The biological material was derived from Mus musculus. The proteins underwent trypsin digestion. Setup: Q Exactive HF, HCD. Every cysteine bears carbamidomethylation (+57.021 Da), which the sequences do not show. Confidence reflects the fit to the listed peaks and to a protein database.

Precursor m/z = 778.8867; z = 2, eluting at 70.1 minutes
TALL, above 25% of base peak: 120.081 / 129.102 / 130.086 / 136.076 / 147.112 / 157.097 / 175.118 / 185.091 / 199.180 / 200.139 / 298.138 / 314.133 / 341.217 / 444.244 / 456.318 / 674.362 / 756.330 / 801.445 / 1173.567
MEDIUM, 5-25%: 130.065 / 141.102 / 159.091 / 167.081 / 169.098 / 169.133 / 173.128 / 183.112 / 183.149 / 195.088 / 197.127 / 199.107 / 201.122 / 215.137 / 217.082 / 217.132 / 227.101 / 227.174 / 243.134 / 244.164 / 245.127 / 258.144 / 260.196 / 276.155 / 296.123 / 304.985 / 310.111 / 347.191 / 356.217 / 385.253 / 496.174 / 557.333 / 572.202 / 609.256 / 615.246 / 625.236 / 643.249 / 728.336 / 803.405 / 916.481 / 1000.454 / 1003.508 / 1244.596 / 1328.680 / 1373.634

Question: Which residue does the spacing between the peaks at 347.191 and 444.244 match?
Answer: For a gap of 97.053, the match is proline (P), with residue mass 97.053.

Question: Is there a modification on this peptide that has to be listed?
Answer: The answer is yes: deamidation on N2.

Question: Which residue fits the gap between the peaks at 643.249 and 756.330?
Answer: A residue mass of 113.084, that of leucine or isoleucine (L/I), matches the observed gap of 113.081.

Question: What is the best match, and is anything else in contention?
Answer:
#1 FN(+0.98)GHDALPFLPAEK	very likely

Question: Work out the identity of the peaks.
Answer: 120.081 [F immonium] | 129.102 [y1-H2O] | 130.086 [y1-NH3] | 147.112 [y1] | 258.144 [y2-H2O] | 276.155 [y2] | 298.138 [internal PAE] | 310.111 [internal N(+0.98)GH] | 347.191 [y3] | 444.244 [y4] | 557.333 [y5] | 572.202 [b5] | 625.236 [b6-H2O] | 643.249 [b6] | 728.336 [a7] | 756.330 [b7] | 801.445 [y7] | 1000.454 [b9]

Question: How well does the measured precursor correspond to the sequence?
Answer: From the calculated m/z, 778.8908, an error of -5.3 ppm follows.